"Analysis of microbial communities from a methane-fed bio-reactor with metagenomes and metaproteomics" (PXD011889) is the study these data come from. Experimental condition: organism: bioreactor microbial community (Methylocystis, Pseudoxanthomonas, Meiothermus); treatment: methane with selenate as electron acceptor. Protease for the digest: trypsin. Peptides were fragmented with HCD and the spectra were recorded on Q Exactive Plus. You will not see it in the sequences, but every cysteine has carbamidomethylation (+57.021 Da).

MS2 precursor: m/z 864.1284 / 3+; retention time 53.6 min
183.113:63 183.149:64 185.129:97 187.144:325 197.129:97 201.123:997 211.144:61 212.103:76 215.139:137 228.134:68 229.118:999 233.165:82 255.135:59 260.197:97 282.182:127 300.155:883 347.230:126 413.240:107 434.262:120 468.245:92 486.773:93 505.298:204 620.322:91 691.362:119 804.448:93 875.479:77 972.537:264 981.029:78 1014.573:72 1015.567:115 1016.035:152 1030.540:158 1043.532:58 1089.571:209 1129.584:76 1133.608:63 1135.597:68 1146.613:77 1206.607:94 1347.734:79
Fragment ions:
260.197 → y2
347.230 → y3
434.262 → y4
505.298 → y5
620.322 → y6
691.362 → y7
804.448 → y8
875.479 → y9
972.537 → y10
486.773 → y10^2
1135.597 → y11
1016.035 → y19^2
1089.571 → y20^2
229.118 → b2
300.155 → b3
413.240 → b4
1014.573 → b9
1043.532 → b19^2
201.123 → a2
185.129 → int. LA
228.134 → int. NL
282.182 → int. PAI
468.245 → int. PALAD
Proposed sequence: DLALFANLRPAICYPALADASSLK - firm
Modifications: only the fixed ones
Chemical formula: C117H188N30O34S
Precursor error: +0.3 ppm
Intensity explained: 75%
From protein: 3-isopropylmalate dehydrogenase (leuB2, A0A9W6LQL4)
Residues: 99-122